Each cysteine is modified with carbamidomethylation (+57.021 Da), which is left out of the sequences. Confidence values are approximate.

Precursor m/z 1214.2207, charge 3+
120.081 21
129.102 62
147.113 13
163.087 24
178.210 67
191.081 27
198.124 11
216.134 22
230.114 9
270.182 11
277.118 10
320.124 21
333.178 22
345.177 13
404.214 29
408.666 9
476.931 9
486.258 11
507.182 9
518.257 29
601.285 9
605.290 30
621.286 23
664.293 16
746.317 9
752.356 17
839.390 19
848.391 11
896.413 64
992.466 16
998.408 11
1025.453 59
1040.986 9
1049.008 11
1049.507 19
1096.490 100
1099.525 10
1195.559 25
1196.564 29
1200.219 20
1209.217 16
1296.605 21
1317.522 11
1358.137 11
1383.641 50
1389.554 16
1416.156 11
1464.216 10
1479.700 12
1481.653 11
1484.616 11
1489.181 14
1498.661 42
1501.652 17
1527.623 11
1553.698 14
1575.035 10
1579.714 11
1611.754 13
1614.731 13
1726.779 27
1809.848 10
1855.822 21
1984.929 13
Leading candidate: [+42.0106]-FESKEFDDFENILKEDLDSTVAEGSFSNAGEK isolated at M+1 (55%); alternatively FESKEFDDFEN[+0.9840]ILK[+42.0106]EDLDSTVAEGSFSNAGEK (25%); alternatively FESK[+42.0106]EFDDFEN[+0.9840]ILKEDLDSTVAEGSFSNAGEK (5%)
Observed mass: 3639.640 Da (M+1 peak)
Fragment matches under the best match:
120.081 21 imm. F
129.102 62 y1-H2O
147.113 13 y1
163.087 24 ?
178.210 67 ?
191.081 27 ?
198.124 11 SK-H2O internal
216.134 22 SK internal
230.114 9 ?
270.182 11 ?
277.118 10 EF internal
320.124 21 ?
333.178 22 y3
345.177 13 ESK internal
404.214 29 y4
408.666 9 ?
476.931 9 ?
486.258 11 LKED internal
507.182 9 ?
518.257 29 y5
601.285 9 ?
605.290 30 y6
621.286 23 ?
664.293 16 ?
746.317 9 ?
752.356 17 y7
839.390 19 y8
848.391 11 ?
896.413 64 y9
992.466 16 y19++
998.408 11 ?
1025.453 59 y10
1040.986 9 ?
1049.008 11 y20++
1049.507 19 y20++ M+1
1096.490 100 y11
1099.525 10 ?
1195.559 25 y12
1196.564 29 y12 M+1
1200.219 20 ?
1209.217 16 ?
1296.605 21 y13
1317.522 11 ?
1358.137 11 y25++
1383.641 50 y14
1389.554 16 ?
1416.156 11 ?
1464.216 10 ?
1479.700 12 ?
1481.653 11 y15-NH3
1484.616 11 ?
1489.181 14 y27++
1498.661 42 y15
1501.652 17 ?
1527.623 11 ?
1553.698 14 y28++
1575.035 10 ?
1579.714 11 ?
1611.754 13 y16
1614.731 13 ?
1726.779 27 y17
1809.848 10 ?
1855.822 21 y18
1984.929 13 ?

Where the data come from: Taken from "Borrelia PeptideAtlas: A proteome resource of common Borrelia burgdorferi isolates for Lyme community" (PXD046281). The sample was sourced from Borreliella burgdorferi. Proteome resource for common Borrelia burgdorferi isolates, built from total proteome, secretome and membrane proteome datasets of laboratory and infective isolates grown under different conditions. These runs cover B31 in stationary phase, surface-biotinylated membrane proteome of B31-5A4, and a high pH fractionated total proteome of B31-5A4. Sample details: run type: fraction series; strain: B31-5A4; extract: total proteome, high pH reversed-phase fractionation; fraction: fraction 13.